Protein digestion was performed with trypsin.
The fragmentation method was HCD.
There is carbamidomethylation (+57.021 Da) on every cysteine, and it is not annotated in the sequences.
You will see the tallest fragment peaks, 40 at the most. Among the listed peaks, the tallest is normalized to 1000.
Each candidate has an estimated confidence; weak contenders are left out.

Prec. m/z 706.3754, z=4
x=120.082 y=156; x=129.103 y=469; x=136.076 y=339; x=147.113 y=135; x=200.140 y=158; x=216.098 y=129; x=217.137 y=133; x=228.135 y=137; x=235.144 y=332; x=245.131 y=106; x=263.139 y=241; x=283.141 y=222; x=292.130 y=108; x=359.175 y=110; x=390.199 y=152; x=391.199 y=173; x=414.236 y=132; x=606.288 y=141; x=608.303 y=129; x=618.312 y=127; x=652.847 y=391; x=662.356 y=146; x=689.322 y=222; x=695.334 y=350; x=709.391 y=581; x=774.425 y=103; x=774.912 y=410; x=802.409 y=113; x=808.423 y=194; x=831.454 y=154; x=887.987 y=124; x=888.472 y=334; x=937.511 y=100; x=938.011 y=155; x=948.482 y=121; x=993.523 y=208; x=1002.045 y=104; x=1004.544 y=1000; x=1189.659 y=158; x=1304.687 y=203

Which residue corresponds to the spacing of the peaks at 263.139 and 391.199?
The step is 128.060; glutamine (Q) has residue mass 128.059 and matches it.

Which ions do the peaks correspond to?
147.113 y(1) +K
390.199 y(4) +AGD
608.303 y(6) +AF
695.334 y(7) +S
808.423 y(8) +I
1004.544 y(10) +PV
1189.659 y(12) +GK
1304.687 y(13) +N(deam)
652.847 y(13)++
709.391 y(14)++ +L
774.912 y(15)++ +M
831.454 y(16)++ +L
888.472 y(17)++ +N
938.011 y(18)++ +V
1002.045 y(19)++ +Q
263.139 b(2) +VY
391.199 b(3) +Q
606.288 b(5) +SQ
948.482 b(8) +TIQ
129.103 y(1)-H2O
993.523 y(19)-NH3++
245.131 b(2)-H2O
689.322 b(6)-H2O
802.409 b(7)-H2O
235.144 a(2)
200.140 internal QV-CO
216.098 internal QS
228.135 internal QV
292.130 internal YQ
359.175 internal NLM
414.236 internal LN(deam)GK
120.082 F immonium
136.076 Y immonium

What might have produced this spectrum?
1. VYQSQTIQVNLMLN(deam)GKPVISAFAGDK | confident

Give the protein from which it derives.
Cerebellin-4 (CBLN4, Q9NTU7), residues 129 to 154.

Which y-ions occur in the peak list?
y1, y4, y6, y7, y8, y10, y12, y13, y14, y15, y16, y17, y18 and y19.